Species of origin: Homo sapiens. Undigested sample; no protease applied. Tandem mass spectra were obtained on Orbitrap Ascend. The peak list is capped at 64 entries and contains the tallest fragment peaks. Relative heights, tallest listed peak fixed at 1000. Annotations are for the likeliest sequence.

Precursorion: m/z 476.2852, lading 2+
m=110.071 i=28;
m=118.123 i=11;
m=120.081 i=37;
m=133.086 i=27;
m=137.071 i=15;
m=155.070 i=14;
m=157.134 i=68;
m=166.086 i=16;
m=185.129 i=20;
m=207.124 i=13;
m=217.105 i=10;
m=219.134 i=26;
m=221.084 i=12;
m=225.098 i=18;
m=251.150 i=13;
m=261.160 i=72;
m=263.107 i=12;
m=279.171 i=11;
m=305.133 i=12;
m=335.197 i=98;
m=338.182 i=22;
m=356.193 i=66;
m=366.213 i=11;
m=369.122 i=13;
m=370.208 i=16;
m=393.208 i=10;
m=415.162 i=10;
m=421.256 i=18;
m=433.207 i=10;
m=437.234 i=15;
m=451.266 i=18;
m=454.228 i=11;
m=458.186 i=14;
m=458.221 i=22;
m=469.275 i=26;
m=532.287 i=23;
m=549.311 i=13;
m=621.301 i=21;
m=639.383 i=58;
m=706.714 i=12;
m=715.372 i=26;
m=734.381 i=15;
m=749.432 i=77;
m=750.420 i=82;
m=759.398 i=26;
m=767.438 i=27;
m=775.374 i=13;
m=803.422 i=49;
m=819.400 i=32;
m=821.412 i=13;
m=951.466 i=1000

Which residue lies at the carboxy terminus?
It is leucine or isoleucine (L/I).

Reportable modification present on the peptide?
No reportable modification.

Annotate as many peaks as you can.
| m/z | ion |
|---|---|
| 219.134 | y2 |
| 356.193 | y3 |
| 469.275 | y4 |
| 639.383 | y6 |
| 767.438 | y7 |
| 185.129 | b2 |
| 370.208 | b4 |
| 338.182 | y3-18 |
| 451.266 | y4-18 |
| 749.432 | y7-18 |
| 750.420 | y7-17 |
| 157.134 | a2 |
| 421.256 | GIIH internal |
| 110.071 | imm. H |

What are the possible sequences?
{"ALQGIIHSI": "99%"}

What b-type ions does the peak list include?
b2 and b4.

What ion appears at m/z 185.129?
At m/z 185.129: b2, corresponding to the first 2 residues (AL), charge 1+.